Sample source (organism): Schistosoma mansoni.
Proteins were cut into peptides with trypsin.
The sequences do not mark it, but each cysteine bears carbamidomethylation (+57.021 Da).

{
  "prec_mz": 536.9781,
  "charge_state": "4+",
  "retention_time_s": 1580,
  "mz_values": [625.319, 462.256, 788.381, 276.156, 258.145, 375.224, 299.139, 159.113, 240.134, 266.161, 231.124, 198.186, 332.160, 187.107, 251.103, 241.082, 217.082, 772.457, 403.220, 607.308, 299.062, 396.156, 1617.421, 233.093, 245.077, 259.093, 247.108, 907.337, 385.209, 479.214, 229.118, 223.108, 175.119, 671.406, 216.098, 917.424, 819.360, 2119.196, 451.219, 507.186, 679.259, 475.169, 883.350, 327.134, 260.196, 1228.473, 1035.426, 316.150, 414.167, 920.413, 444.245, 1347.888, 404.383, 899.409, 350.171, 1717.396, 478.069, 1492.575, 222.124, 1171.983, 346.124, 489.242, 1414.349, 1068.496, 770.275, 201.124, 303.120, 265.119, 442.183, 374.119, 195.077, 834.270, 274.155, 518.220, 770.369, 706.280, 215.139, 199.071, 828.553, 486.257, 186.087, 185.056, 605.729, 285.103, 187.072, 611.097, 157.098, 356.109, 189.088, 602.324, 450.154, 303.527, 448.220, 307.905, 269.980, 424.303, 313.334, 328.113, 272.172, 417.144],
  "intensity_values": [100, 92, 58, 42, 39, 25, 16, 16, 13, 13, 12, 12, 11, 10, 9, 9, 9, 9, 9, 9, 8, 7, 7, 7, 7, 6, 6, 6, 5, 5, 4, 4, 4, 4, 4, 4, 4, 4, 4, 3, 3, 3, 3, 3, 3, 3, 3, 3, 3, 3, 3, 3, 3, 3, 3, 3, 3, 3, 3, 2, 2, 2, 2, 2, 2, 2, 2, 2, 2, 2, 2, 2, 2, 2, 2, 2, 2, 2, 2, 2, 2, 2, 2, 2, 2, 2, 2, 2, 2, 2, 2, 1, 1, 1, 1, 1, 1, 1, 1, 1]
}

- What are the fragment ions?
  625.319: y5
462.256: y4
788.381: y6
276.156: y2
258.145: y2-H2O
375.224: y3
299.139: YY-CO internal
159.113: SV-CO internal
266.161: b2
332.160: YSV-H2O internal
187.107: SV internal
251.103: YS internal
241.082: EE-H2O internal
217.082: TD internal
403.220: b3
607.308: y5-H2O
396.156: YYS-H2O internal
233.093: YS-H2O internal
245.077: DE internal
259.093: EE internal
385.209: b3-H2O
479.214: YSVE internal
229.118: VE internal
223.108: YS-CO internal
917.424: y7
819.360: b7-CH4SO
679.259: b11^2
475.169: ETDE internal
883.350: b7
327.134: YY internal
1228.473: b10
1035.426: b9-CH4SO
316.150: SVE internal
414.167: YYS internal
444.245: y4-H2O
899.409: y7-H2O
350.171: YSV internal
346.124: ETD internal
201.124: VE-CO internal
442.183: b7^2
374.119: DEE internal
770.369: y6-H2O
199.071: TD-H2O internal
486.257: b4-CH4SO
605.729: b10-H2O^2
285.103: HM(+15.99) internal
187.072: GE internal
356.109: DEE-H2O internal
189.088: TD-CO internal
328.113: ETD-H2O internal

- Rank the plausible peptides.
  KHHM(+15.99)M(+15.99)GETDEEYYSVEK
Est. probability: 0.99

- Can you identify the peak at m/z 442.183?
  For m/z 442.183, the assignment is b7^2: the first 7 residues (KHHMMGE), charge 2+.